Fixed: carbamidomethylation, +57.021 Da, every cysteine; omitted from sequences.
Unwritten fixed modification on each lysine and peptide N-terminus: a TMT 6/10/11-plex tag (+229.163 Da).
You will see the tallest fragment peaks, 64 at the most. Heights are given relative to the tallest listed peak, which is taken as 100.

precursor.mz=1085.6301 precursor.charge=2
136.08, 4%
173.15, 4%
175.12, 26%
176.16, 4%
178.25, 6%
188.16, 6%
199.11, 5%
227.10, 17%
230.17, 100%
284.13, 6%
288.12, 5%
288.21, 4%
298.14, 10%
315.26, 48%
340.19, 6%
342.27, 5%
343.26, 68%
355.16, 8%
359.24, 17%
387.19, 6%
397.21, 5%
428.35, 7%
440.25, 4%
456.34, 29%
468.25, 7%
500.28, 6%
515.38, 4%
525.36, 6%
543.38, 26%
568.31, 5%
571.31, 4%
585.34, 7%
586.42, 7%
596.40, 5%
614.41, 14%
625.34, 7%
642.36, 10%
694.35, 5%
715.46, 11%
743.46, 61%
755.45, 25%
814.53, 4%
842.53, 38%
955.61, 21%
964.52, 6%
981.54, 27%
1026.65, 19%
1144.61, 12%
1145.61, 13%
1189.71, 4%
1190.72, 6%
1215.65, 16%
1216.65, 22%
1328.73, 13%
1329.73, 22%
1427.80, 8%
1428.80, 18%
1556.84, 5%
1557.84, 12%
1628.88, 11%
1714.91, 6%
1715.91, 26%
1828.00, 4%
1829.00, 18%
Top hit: IISAEVIAYPELGPEAIR (very high)
Elemental formula: C97[13C]4H165N22[15N]O29
Monoisotopic mass: 2169.2248 Da
Precursor error: +9.6 ppm
Share of listed intensity explained: 83%
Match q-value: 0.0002
Protein's organism: Desulfitobacterium hafniense
Precursor neutral mass: 2169.246 Da
Ion assignments:
136.08	Y immonium
175.12	y1
199.11	internal PE-CO
227.10	internal PE
230.17	cleaved tag
284.13	internal GPE
288.12	internal SAE
288.21	y2
298.14	internal PEA
315.26	a1
340.19	internal PEL
343.26	b1
355.16	internal GPEA
359.24	y3
387.19	internal SAEV
397.21	internal PELG
428.35	a2
456.34	b2
515.38	a3
525.36	b3-H2O
543.38	b3
568.31	y5-NH3
585.34	y5
586.42	a4
596.40	b4-H2O
614.41	b4
625.34	y6-NH3
642.36	y6
715.46	a5
743.46	b5
755.45	y7
814.53	a6
842.53	b6
955.61	b7
964.52	y9-NH3
981.54	y9
1026.65	b8
1144.61	y10
1145.61	y10 isotope
1189.71	b9
1215.65	y11
1216.65	y11 isotope
1328.73	y12
1427.80	y13
1556.84	y14
1714.91	y16
1828.00	y17

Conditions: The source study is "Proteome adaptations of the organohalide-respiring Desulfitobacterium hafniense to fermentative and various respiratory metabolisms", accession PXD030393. Source organism: Desulfitobacterium hafniense DCB-2. The sample: strain: DCB-2; material: cells; extract: OFF-Gel peptide fraction; fraction: 01. Proteins were subjected to digestion with trypsin. Which instrument and fragmentation? Orbitrap Fusion Lumos and HCD.